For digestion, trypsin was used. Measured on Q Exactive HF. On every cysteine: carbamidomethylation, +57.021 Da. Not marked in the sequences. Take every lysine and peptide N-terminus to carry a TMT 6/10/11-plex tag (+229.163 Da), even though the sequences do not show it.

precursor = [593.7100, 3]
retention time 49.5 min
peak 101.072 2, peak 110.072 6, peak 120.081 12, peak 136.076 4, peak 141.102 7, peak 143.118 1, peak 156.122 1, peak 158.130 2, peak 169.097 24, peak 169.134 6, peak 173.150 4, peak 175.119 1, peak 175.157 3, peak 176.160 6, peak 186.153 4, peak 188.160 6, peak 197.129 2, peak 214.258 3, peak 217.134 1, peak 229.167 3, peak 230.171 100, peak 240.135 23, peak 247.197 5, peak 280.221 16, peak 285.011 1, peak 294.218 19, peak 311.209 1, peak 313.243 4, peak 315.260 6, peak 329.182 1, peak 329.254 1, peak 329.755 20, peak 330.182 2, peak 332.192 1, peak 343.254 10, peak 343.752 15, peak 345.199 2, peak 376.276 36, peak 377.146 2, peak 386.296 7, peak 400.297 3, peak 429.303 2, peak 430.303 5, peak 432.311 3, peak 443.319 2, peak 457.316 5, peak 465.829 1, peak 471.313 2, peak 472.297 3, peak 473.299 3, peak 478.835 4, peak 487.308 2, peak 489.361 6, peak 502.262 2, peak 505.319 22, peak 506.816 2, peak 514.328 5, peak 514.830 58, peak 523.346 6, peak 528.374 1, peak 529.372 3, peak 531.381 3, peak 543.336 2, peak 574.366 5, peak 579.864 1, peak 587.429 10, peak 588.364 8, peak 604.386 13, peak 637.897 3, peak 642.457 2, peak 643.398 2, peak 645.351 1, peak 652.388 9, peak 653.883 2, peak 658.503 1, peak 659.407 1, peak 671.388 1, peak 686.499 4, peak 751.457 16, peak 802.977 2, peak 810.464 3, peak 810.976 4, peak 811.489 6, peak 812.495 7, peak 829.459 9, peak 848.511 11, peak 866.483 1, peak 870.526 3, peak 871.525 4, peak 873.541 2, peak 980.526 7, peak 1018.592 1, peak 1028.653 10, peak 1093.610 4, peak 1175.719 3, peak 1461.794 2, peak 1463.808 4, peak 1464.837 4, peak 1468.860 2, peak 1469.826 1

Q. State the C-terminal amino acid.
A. Lysine, i.e. K.

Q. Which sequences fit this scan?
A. KVINDFVEK (highly likely, 90%)

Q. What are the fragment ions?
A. 120.081 immonium F, 230.171 tag ion, 294.218 b1(2+), 343.752 b2(2+), 376.276 y1, 377.146 internal NDF, 400.297 b3(2+), 457.316 b4(2+), 487.308 y2-H2O, 505.319 y2, 514.830 b5(2+), 587.429 b1, 588.364 b6(2+), 604.386 y3, 637.897 b7(2+), 658.503 a2, 686.499 b2, 751.457 y4, 866.483 y5, 980.526 y6, 1028.653 b5, 1093.610 y7, 1175.719 b6

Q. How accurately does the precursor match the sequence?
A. m/z (calc) = 593.7043; error = +9.6 ppm.

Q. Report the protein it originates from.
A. Alpha-1-antitrypsin 1-1 (Serpina1a, P07758), residues 173 to 181; the same sequence is also encoded elsewhere (other genes: 4).

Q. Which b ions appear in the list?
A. b1, b2, b3, b4, b5, b6 and b7.

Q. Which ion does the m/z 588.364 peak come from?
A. m/z 588.364 is b6(2+): the first 6 residues (KVINDF), charge 2+.